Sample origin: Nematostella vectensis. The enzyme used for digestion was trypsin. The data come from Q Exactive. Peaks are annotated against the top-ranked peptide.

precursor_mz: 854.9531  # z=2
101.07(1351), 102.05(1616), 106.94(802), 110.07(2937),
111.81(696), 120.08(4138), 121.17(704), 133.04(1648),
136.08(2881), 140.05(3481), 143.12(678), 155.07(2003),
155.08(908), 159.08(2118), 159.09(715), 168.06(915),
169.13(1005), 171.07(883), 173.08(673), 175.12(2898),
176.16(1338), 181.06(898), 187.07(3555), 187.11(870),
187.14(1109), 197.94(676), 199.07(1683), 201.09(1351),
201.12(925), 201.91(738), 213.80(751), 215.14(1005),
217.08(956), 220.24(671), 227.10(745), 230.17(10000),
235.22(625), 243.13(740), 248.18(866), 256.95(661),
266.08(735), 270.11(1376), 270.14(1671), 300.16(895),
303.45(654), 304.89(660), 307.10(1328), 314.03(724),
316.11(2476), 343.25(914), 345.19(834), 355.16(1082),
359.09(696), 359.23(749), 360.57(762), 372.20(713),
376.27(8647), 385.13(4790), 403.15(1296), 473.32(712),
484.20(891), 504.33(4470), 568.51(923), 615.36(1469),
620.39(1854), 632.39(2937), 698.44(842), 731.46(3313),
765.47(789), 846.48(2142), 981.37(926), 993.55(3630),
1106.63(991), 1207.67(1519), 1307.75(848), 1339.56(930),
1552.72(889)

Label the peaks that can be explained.
- y1 +K[+229.1629], 376.27
- y2 +Q, 504.33
- y3 +Q, 632.39
- y4 +V, 731.46
- y5 +D, 846.48
- y6 +F, 993.55
- y7 +L, 1106.63
- y8 +T, 1207.67
- b2 +DA, 187.07
- b3 +E, 316.11
- b4 +S, 403.15
- y3-NH3, 615.36
- b4-H2O, 385.13
- b5-H2O, 484.20
- a2, 159.08
- imm(Q), 101.07
- imm(E), 102.05
- imm(F), 120.08
- intact tag, 230.17

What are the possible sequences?
DAESVTLFDVQQK[+229.1629]
Estimated confidence: 99%

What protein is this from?
Coatomer subunit alpha (NEMVEDRAFT_v1g187173, A7S9A4), residues 471 to 483.

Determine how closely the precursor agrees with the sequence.
m/z calculated: 854.9514. Resulting error: +2.0 ppm.